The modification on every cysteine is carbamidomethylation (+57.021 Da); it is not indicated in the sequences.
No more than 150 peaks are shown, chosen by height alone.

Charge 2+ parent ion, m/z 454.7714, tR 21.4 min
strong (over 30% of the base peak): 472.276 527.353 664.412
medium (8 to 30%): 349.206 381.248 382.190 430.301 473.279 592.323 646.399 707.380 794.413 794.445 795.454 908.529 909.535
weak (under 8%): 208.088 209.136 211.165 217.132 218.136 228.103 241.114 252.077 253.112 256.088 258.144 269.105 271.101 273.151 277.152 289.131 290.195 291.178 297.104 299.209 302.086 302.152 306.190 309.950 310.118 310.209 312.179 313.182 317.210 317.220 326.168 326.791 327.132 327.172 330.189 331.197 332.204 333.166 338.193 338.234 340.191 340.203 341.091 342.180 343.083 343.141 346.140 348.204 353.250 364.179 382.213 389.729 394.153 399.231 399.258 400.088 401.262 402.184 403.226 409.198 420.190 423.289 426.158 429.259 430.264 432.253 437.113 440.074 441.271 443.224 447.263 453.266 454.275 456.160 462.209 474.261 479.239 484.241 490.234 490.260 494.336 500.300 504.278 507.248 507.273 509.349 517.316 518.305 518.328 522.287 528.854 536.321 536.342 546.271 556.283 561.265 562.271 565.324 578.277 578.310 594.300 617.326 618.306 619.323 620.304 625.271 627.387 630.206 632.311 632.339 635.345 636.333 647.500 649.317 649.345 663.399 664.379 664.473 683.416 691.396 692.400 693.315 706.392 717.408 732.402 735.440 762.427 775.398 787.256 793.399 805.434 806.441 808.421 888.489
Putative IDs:
1. IMHPLVAK - secure
Theoretical neutral mass: 907.5313 Da | Intensity explained: 38% | Cleavages seen: 6 of 7 | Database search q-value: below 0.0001 | Protein match: Pyruvate, phosphate dikinase (CCNA_01538, A0A0H3C7L8) | Residues: 723-730 | Taxon: Caulobacter vibrioides | Measured neutral mass: 907.528 Da | Specificity: one end was not made by the enzyme
What each peak is: a2 (217.132), y3-H2O (299.209), int(PLV) (310.209), y3 (317.220), int(HPL) (348.204), b3-H2O (364.179), int(PLVA) (381.248), b3 (382.190), y4 (430.301), b4 (479.239), y5 (527.353), b5 (592.323), a6 (663.399), y6 (664.412), b6 (691.396), b7 (762.427)

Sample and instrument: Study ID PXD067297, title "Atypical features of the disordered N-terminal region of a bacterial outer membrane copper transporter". Sample species: Caulobacter vibrioides NA1000. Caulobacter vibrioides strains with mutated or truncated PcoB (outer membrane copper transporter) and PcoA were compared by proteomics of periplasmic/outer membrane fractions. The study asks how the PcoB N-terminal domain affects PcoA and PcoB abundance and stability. The peptides result from digestion with trypsin. MS used: timsTOF Pro.